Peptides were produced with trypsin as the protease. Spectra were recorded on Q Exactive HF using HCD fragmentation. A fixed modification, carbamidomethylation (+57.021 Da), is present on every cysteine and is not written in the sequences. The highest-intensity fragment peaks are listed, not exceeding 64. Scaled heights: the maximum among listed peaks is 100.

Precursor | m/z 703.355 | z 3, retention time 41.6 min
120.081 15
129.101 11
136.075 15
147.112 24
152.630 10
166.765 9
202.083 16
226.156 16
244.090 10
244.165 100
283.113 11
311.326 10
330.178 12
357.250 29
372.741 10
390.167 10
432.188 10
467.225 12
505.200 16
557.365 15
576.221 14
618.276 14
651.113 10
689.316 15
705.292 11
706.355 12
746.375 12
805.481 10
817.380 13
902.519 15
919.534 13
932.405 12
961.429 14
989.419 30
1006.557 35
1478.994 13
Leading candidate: LPYEDAQDGISNTFSIIPK (very high)
PTMs: none
Formula: C95H146N22O32
Share of listed intensity explained: 69%
Backbone bonds with an ion: 12 of 18
Order not fixed by the main ion series: L1-D5, T13-F14, S15-I16
Labelled peaks:
- y2, 244.165
- y9, 1006.557
- b9, 989.419
- y3, 357.250
- y1, 147.112
- y2-H2O, 226.156
- int. SN, 202.083
- F immonium, 120.081
- b6, 689.316
- Y immonium, 136.075
- y5, 557.365
- a9, 961.429
- b5, 618.276
- y8, 919.534
- b7, 817.380
- b8, 932.405
- y1-H2O, 129.101
- int. QD, 244.090
- int. PYE, 390.167
- y7, 805.481